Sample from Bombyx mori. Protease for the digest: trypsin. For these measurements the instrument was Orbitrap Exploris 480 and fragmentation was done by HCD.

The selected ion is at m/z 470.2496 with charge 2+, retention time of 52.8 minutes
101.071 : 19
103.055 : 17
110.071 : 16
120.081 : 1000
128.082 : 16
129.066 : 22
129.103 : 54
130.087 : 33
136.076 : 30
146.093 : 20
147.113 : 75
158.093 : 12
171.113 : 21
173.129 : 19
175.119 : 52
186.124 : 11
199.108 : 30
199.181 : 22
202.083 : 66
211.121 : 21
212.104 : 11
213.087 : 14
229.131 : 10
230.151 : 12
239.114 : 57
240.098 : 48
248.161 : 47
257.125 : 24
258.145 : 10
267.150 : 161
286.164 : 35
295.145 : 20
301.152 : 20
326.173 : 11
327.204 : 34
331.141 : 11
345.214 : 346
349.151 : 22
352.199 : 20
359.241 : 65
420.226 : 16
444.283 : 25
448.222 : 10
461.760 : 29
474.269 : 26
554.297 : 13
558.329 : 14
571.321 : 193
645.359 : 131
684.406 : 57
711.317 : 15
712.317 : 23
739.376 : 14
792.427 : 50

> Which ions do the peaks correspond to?
120.08 -> immonium F; 129.10 -> y1-H2O; 130.09 -> y1-NH3; 147.11 -> y1; 171.11 -> int PT-CO; 199.11 -> int PT; 202.08 -> int SN; 230.15 -> y2-H2O; 248.16 -> y2; 267.15 -> a2; 295.15 -> b2; 301.15 -> int SNV; 327.20 -> y3-H2O; 331.14 -> int FSN-H2O; 345.21 -> y3; 349.15 -> int FSN; 444.28 -> y4; 448.22 -> int FSNV; 558.33 -> y5; 645.36 -> y6; 792.43 -> y7

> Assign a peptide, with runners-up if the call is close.
FFSNVPTK
Est. probability: 99%
Other candidates: nothing close
Likely also present: QQIPDLAR (2+), giving 175.12 -> y1; 257.13 -> b2; 359.24 -> y3; 474.27 -> y4; 571.32 -> y5; 684.41 -> y6